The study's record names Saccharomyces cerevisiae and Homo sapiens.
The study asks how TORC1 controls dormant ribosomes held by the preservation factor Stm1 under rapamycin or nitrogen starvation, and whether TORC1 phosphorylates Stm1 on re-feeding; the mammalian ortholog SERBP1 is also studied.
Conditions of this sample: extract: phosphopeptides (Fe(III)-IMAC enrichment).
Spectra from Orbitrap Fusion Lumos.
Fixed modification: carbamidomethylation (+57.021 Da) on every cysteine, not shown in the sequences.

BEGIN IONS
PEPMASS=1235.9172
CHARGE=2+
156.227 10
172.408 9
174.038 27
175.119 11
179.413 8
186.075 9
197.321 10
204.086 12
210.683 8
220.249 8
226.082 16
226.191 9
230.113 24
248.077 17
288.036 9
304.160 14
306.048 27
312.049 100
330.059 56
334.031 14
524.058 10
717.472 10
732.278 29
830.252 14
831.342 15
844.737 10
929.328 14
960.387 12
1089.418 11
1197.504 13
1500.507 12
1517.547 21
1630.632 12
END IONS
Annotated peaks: none
Proposed peptide: unidentified